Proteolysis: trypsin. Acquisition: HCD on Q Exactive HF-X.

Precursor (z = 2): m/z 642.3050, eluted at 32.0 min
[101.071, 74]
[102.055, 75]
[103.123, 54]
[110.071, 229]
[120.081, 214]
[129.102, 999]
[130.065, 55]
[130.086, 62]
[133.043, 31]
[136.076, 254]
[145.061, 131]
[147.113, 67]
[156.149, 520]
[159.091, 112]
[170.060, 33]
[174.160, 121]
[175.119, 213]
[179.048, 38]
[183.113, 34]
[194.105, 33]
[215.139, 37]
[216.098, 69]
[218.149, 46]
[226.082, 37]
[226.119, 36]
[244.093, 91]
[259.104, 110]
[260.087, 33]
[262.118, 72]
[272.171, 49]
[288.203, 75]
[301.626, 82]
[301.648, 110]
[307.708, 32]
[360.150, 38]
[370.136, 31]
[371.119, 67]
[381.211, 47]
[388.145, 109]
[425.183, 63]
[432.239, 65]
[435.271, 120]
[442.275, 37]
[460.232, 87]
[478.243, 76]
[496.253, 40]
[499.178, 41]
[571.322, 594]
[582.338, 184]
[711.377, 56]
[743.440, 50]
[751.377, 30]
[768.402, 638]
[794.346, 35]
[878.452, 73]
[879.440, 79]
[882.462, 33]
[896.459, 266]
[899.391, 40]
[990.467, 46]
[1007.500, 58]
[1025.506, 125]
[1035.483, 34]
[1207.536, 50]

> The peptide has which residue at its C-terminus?
Arginine, i.e. R.

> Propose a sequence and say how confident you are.
SGNEQGEFFIR
Conf.: almost certain
Other contenders: none

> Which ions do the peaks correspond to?
| m/z | ion |
|---|---|
| 101.071 | Q immonium |
| 102.055 | E immonium |
| 120.081 | F immonium |
| 145.061 | b(2) |
| 175.119 | y(1) |
| 259.104 | b(3) |
| 288.203 | y(2) |
| 360.150 | a(4) |
| 370.136 | b(4)-H2O |
| 371.119 | b(4)-NH3 |
| 388.145 | b(4) |
| 435.271 | y(3) |
| 499.178 | b(5)-NH3 |
| 582.338 | y(4) |
| 711.377 | y(5) |
| 751.377 | y(6)-NH3 |
| 768.402 | y(6) |
| 878.452 | y(7)-H2O |
| 879.440 | y(7)-NH3 |
| 896.459 | y(7) |
| 1007.500 | y(8)-H2O |
| 1025.506 | y(8) |

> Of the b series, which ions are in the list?
b2, b3 and b4.